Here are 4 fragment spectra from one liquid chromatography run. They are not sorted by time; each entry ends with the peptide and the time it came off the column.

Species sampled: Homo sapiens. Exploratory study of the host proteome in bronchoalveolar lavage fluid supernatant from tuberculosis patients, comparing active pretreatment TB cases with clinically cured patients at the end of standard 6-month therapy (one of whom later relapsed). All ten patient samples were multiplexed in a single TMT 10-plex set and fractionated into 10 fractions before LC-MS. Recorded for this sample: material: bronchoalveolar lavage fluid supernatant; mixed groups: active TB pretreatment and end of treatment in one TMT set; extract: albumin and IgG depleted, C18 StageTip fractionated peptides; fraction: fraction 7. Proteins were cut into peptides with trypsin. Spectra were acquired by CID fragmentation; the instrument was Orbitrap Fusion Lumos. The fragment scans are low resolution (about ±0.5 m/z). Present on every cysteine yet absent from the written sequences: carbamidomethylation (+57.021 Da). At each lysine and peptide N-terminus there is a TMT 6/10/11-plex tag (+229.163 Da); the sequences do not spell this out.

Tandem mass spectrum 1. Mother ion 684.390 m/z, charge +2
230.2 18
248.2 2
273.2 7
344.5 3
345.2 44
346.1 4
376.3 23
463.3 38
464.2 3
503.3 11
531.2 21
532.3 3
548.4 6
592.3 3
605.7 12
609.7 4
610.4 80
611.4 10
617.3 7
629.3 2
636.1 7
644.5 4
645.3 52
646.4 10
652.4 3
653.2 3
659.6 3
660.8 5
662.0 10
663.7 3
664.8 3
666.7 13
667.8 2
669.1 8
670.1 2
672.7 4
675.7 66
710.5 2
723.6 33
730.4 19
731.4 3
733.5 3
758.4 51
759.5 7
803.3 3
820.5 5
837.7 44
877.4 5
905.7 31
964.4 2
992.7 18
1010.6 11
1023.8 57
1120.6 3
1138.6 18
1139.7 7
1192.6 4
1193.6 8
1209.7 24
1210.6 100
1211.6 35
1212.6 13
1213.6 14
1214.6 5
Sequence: DWNIFSK (0.99)
Fragment ions: y3 = 610.4; precursor-H2O^2 = 675.7; y6 = 1023.8; b3 = 645.3; b4 = 758.4; b1 = 345.2; y5 = 837.7; y2 = 463.3; y4 = 723.6; b5 = 905.7; y1 = 376.3; b2 = 531.2; a4 = 730.4; b6 = 992.7; a2 = 503.3; b3 isotope = 646.4; y3 isotope = 611.4; a3 = 617.3; b4 isotope = 759.5; y5-NH3 = 820.5; b2 isotope = 532.3; y2 isotope = 464.2; y3-H2O = 592.3
Recorded at 85.1 min

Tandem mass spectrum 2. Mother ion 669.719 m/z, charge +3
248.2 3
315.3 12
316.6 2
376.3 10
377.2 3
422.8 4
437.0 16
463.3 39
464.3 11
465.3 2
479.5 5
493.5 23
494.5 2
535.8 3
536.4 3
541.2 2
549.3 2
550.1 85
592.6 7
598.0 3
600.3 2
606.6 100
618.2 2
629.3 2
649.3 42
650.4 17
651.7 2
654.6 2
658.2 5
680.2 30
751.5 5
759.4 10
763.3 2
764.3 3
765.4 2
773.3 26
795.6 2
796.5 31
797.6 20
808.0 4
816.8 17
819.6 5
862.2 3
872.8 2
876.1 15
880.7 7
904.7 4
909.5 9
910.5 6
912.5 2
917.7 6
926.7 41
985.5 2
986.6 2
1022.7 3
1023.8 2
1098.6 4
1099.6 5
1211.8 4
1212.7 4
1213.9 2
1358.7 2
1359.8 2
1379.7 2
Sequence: RQDNEILIFWSK (0.99)
Fragment ions: b8^2 = 606.6; b7^2 = 550.1; y3 = 649.3; y2 = 463.3; y4 = 796.5; b9^2 = 680.2; b10^2 = 773.3; b6^2 = 493.5; y4 isotope = 797.6; y3 isotope = 650.4; b11^2 = 816.8; b5^2 = 437.0; b3^2 = 315.3; y2 isotope = 464.3; y1 = 376.3; y5 = 909.5; y5 isotope = 910.5; b8 = 1211.8; b8 isotope = 1212.7; b7 = 1098.6; y6 = 1022.7; y1 isotope = 377.2; b6 = 985.5; b3 = 629.3; b9 = 1358.7; y6 isotope = 1023.8
Recorded at 84.5 min

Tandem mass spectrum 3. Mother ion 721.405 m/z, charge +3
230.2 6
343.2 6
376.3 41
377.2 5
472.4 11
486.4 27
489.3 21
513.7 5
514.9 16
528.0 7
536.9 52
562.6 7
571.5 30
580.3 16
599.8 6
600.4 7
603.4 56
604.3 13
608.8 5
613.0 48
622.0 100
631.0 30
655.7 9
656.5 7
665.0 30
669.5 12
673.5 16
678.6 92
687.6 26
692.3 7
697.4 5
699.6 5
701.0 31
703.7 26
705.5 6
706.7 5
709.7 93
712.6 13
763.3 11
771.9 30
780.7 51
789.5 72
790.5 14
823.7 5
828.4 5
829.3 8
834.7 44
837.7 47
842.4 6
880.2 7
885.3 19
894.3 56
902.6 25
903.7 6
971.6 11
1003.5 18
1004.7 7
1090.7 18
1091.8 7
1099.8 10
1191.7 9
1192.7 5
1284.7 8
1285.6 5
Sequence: YLWAAHTSTLADNIK (0.99)
Fragment ions: b9-H2O^2 = 622.0; b10-H2O^2 = 678.6; y5 = 789.5; y3 = 603.4; b14^2 = 894.3; b7^2 = 536.9; b12^2 = 780.7; b13^2 = 837.7; y1 = 376.3; b9^2 = 631.0; y10^2 = 665.0; b8-H2O^2 = 571.5; b6^2 = 486.4; b10^2 = 687.6; y6 = 902.6; y2 = 489.3; y7 = 1003.5; y8 = 1090.7; b8^2 = 580.3; y5 isotope = 790.5; y3 isotope = 604.3; y2-NH3 = 472.4; b4 = 763.3; b6 = 971.6; y9 = 1191.7; y13^2 = 829.3; y7 isotope = 1004.7; b3 = 692.3; b7-H2O^2 = 528.0; y8 isotope = 1091.8; y6 isotope = 903.7; y9 isotope = 1192.7; y1 isotope = 377.2
Recorded at 74.7 min

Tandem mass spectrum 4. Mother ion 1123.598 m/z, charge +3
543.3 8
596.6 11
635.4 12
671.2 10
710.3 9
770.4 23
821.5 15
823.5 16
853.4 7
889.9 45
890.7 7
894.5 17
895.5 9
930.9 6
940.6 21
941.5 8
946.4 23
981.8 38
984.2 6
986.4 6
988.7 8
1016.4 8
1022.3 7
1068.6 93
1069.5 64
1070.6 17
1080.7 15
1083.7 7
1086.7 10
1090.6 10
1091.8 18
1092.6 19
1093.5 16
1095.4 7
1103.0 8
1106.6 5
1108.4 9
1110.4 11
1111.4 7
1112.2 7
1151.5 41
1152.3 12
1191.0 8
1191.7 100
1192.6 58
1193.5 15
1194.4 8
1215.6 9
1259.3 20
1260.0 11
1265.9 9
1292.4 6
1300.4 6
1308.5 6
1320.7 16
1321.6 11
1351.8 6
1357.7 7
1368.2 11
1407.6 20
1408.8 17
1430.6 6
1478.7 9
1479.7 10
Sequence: AEIQVGLQPGQGEQLLASEPSWWTTGK (0.99)
Fragment ions: y8 = 1191.7; b8 = 1068.6; b8 isotope = 1069.5; y8 isotope = 1192.6; b15^2 = 889.9; y19^2 = 1151.5; y15^2 or b17^2 = 981.8; b5 = 770.4; b7 = 940.6; y10 = 1407.6; y10 isotope = 1408.8; y9 = 1320.7; y5 = 821.5; b19-H2O^2 = 1080.7; y4 = 635.4; y9 isotope = 1321.6; b23^2 = 1368.2; y8^2 = 596.6; y11 isotope = 1479.7; y11 = 1478.7; b22-H2O^2 = 1265.9; b7 isotope = 941.5; y18^2 = 1103.0; b3 = 543.3; y13^2 = 853.4; y22^2 = 1300.4
Recorded at 103.0 min